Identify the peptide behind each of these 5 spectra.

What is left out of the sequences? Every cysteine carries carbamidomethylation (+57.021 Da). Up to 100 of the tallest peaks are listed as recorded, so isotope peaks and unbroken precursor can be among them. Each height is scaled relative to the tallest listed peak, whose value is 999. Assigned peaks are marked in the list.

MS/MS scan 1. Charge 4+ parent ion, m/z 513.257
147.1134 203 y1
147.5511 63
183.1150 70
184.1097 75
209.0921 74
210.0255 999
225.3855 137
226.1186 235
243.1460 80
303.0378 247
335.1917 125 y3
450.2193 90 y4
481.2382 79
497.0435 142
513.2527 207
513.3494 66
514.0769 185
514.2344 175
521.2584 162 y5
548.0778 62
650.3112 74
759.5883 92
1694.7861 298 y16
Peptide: LNKPSSNSKKDSNEADSTK (0.90)
Calculated monoisotopic mass: 2048.9974 Da; Explained intensity: 22%; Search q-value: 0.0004; Taxon: Saccharomyces cerevisiae; Order not fixed by the main ion series: L1-K3, P4-E14, S17-T18

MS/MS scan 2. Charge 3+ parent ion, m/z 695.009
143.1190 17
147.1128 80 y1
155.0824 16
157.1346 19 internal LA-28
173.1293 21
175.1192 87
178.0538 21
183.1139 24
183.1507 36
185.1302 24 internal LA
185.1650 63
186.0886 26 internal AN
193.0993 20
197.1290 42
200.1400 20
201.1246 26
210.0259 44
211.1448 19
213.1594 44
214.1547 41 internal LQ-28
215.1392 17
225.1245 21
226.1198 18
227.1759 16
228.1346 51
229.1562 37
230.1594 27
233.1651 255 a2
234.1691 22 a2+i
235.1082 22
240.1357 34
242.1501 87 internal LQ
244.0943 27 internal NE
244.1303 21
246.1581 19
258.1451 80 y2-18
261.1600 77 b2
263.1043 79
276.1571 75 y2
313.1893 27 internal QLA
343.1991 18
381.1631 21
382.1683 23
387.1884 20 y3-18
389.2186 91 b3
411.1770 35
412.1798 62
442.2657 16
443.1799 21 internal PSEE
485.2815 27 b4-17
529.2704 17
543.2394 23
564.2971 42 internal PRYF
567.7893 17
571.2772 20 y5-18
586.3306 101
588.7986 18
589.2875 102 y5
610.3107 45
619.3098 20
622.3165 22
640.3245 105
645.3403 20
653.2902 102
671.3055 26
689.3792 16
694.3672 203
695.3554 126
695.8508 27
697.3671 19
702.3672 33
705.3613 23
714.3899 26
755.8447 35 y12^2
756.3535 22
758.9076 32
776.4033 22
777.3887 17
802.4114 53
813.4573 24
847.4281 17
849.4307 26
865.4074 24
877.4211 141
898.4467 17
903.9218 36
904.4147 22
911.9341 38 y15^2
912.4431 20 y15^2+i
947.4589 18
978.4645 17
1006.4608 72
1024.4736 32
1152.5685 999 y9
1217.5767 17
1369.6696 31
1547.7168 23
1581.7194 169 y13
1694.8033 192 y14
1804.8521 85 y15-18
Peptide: FLQLANEDPRYFPSEEK (0.99)
Calculated monoisotopic mass: 2082.0058 Da; Explained intensity: 50%; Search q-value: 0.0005; Taxon: Saccharomyces cerevisiae; Order not fixed by the main ion series: F1-L2, N6-D8, P9-F12, P13-E15

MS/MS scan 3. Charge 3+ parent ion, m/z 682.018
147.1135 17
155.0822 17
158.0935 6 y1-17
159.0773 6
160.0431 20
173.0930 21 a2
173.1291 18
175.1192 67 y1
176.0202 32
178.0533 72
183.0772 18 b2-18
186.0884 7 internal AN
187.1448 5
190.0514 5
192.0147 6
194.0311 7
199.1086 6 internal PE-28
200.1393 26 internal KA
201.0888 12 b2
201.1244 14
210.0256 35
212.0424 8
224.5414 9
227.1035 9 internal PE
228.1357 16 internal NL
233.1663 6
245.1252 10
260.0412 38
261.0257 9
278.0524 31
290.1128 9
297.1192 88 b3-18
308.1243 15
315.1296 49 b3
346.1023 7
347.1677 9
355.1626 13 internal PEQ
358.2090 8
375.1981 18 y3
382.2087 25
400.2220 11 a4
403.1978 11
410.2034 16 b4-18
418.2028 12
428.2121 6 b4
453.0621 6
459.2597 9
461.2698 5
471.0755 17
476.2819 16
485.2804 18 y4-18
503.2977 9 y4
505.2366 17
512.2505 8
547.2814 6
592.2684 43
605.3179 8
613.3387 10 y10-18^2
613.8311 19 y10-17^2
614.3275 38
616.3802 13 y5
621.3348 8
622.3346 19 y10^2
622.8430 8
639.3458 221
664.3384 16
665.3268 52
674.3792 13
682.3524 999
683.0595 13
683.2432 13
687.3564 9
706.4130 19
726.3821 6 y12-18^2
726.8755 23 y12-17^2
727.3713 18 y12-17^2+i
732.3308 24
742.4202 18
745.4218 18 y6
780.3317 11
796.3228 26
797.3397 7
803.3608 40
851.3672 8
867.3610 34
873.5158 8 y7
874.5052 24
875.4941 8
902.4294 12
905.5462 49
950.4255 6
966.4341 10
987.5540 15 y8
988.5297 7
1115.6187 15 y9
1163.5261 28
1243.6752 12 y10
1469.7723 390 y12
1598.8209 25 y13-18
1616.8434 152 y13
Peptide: EANLFPEQQNKEIKAER (0.99)
Calculated monoisotopic mass: 2043.0385 Da; Explained intensity: 33%; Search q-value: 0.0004; Taxon: Saccharomyces cerevisiae; Order not fixed by the main ion series: E1-A2, P6-E7, A15-E16

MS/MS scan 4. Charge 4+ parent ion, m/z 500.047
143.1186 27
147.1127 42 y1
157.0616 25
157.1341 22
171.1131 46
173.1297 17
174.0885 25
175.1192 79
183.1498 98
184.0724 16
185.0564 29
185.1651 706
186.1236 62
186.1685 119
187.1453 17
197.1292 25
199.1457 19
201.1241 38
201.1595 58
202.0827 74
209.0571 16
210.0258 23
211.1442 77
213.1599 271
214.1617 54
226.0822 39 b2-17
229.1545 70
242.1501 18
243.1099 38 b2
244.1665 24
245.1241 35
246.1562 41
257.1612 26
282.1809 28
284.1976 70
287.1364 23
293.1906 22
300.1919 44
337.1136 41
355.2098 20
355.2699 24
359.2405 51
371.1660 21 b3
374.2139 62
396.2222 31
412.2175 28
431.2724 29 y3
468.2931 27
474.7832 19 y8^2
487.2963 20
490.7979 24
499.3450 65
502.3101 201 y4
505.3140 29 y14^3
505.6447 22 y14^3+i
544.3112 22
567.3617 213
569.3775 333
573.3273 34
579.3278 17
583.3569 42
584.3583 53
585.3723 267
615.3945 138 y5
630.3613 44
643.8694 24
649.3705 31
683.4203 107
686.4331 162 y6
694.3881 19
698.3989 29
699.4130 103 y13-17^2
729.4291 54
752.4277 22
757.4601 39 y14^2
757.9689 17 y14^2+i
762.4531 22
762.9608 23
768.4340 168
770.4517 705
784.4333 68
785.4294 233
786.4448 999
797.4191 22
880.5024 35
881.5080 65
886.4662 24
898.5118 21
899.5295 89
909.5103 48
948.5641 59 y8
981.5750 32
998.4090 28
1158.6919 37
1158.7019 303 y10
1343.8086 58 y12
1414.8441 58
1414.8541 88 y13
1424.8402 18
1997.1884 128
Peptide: NQQIVAGKPLYVAIAQRK (0.99)
Calculated monoisotopic mass: 1996.1582 Da; Explained intensity: 17%; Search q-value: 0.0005; Taxon: Saccharomyces cerevisiae; Order not fixed by the main ion series: N1-Q2, G7-K8, P9-L10, Y11-V12, Q16-R17

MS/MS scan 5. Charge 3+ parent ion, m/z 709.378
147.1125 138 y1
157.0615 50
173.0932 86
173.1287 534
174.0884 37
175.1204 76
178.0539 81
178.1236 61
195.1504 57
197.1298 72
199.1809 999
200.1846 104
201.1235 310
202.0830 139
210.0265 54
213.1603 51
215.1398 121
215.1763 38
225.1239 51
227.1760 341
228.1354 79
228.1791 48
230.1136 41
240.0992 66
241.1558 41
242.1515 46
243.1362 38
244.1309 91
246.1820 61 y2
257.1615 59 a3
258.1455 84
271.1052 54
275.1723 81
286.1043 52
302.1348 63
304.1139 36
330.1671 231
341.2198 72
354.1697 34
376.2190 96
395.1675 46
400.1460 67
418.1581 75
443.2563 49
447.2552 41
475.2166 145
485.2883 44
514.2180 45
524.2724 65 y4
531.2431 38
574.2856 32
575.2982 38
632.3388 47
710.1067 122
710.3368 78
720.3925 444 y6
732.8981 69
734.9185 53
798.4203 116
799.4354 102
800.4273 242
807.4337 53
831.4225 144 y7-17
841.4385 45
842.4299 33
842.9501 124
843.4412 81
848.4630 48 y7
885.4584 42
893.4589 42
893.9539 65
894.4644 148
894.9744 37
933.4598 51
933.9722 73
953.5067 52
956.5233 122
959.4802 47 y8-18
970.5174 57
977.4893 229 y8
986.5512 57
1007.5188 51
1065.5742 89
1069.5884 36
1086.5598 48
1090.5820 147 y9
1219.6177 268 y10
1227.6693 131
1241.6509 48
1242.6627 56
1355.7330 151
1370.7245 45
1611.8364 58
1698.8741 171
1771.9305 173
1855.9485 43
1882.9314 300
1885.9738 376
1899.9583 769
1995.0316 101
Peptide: GNLFFKTVEIEQPVYDVK (0.90)
Calculated monoisotopic mass: 2125.1096 Da; Explained intensity: 15%; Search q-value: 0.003; Taxon: Saccharomyces cerevisiae; Order not fixed by the main ion series: G1-V8, P13-V14, Y15-D16

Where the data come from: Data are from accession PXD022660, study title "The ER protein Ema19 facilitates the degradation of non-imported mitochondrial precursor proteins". Species listed for the study: Chlamydomonas reinhardtii and Saccharomyces cerevisiae. Enzymatic digestion was performed using trypsin. For these measurements the instrument was Q Exactive HF. Fragment m/z values are singly charged equivalents where a charge could be assigned, and as recorded otherwise.